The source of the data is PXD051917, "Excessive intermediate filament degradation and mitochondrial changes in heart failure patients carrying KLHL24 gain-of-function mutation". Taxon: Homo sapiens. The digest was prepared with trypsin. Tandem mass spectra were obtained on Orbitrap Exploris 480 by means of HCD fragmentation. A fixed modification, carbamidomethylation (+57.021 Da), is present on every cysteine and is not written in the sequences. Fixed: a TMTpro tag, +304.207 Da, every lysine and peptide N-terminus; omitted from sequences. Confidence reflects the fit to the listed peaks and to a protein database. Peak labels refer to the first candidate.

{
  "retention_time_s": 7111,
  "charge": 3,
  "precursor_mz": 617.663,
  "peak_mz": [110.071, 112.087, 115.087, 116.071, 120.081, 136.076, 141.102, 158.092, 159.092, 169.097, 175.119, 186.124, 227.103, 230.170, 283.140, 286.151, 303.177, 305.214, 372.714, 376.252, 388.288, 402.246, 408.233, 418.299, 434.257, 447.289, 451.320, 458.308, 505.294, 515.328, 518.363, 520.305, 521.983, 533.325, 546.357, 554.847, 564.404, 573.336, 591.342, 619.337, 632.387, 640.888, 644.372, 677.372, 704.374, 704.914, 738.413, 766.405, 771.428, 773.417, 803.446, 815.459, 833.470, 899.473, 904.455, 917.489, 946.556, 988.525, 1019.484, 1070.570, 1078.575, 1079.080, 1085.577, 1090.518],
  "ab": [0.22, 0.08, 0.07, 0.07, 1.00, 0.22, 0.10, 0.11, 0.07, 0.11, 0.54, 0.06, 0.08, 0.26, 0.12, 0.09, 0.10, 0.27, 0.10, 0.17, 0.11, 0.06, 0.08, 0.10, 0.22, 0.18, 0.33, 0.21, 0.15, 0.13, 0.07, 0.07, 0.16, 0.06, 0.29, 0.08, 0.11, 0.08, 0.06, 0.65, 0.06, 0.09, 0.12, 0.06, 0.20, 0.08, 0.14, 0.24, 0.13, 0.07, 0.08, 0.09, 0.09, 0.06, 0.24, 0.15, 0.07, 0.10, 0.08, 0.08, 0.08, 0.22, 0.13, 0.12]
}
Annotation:
y1 +R: 175.119
y4 +VIA: 458.308
y5 +D: 573.336
y6 +M: 704.374
y7 +V: 803.446
y8 +N: 917.489
y9 +A: 988.525
y10 +P: 1085.577
b1 +E: 434.257
b2 +A: 505.294
b3 +N: 619.337
b4 +F: 766.405
y1-NH3: 158.092
y8-H2O: 899.473
a3: 591.342
a4: 738.413
internal PA-CO: 141.102
internal PA: 169.097
internal PAN: 283.140
imm. R-NH3: 112.087
imm. F: 120.081
tag ion: 305.214
Peptide call: EANFPANVMDVIAR
Match probability: 0.99
Modified residues: only the fixed ones
Chemical formula: C75[13C]7H132N20[15N]2O24S
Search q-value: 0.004
Measured neutral mass: 1849.967 Da